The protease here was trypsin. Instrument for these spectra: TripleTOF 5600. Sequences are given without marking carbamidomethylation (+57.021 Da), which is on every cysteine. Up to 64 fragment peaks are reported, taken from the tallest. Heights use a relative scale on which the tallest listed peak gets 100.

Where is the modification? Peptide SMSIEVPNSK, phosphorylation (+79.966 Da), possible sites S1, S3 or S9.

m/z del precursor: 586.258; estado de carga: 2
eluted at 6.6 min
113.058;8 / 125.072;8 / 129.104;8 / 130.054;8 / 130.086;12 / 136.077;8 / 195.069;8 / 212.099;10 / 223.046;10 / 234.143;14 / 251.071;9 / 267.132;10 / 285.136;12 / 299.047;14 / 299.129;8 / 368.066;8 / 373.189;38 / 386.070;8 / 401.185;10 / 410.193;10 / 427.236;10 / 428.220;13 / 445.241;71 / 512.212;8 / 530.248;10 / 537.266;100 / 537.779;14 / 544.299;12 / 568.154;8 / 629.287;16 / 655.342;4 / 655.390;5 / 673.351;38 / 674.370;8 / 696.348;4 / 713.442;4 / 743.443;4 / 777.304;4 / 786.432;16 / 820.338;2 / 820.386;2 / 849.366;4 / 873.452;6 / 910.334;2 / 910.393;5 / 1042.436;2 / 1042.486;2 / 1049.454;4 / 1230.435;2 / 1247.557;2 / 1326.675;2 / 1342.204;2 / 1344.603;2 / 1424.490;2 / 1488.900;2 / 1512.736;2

The ions b2 at 299.047 and y8 at 873.452 fit S1 and not S3. The ions y4 at 445.241, y6 at 673.351 and y7 at 786.432 fit S1 and not S9. The modification is located at S1, i.e. S[Phospho]MSIEVPNSK.

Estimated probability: 0.99
Marked peaks: y1-NH3 at 130.086 | y2 at 234.143 | b2 at 299.047 | b3-H2O at 368.066 | b4-H3PO4 at 401.185 | y4-H2O at 427.236 | y4-NH3 at 428.220 | y4 at 445.241 | prec-H3PO4++ at 537.266 | y5 at 544.299 | b6-H3PO4 at 629.287 | y6-H2O at 655.342 | y6 at 673.351 | y7 at 786.432 | y8 at 873.452